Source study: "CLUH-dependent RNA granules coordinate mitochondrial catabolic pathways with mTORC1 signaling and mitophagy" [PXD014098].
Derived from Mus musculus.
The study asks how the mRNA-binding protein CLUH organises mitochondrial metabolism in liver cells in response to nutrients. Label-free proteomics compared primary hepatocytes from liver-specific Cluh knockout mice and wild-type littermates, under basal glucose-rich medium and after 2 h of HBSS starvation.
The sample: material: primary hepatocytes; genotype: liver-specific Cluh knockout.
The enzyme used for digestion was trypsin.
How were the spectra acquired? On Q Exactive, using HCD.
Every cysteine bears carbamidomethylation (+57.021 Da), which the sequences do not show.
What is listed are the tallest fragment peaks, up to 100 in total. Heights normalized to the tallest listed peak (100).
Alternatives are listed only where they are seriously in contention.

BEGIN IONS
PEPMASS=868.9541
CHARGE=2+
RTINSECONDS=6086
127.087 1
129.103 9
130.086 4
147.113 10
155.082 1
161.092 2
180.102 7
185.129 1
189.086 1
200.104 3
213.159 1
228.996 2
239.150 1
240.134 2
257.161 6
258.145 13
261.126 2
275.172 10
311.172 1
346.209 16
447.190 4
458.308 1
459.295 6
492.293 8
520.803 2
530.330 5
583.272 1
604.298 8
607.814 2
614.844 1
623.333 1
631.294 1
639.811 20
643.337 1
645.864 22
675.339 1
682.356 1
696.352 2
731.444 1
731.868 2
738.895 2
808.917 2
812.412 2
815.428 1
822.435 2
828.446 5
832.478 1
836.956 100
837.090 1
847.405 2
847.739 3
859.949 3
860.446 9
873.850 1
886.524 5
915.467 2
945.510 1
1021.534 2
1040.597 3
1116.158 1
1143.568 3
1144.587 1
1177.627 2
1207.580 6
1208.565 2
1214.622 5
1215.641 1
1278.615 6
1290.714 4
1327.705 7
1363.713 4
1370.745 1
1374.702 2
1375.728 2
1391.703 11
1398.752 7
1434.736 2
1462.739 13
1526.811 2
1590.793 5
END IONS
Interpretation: IM[Oxidation]ADIRAQYEALAQK 99%
Mods: oxidation on M2; Theoretical neutral mass: 1735.8927 Da; Share of listed intensity explained: 79%; Bond coverage: 11 of 14; Species: Mus musculus; Order not fixed by the main ion series: A3-D4, A7-Q8, Y9-E10
Annotation: 836.956 [precursor-CH4SO++], 645.864 [y11++], 639.811 [b11++], 346.209 [y3], 258.145 [y2-NH3], 1462.739 [b13], 1391.703 [b12], 275.172 [y2], 147.113 [y1], 860.446 [precursor-NH3++], 129.103 [y1-H2O], 604.298 [b10++], 1327.705 [b12-CH4SO], 1278.615 [b11], 257.161 [y2-H2O], 459.295 [y4], 1207.580 [b10], 1590.793 [b14], 1214.622 [b11-CH4SO], 530.330 [y5], 1290.714 [y11], 1363.713 [a12], 447.190 [b4], 130.086 [y1-NH3], 200.104 [internal AQ], 859.949 [precursor-H2O++], 915.467 [b8], 731.868 [b13++], 812.412 [y14++], 696.352 [b12++], 822.435 [y7], 261.126 [b2], 1434.736 [a13], 1177.627 [y10], 738.895 [y13++], 1021.534 [y9], 185.129 [internal AL], 631.294 [b11-NH3++]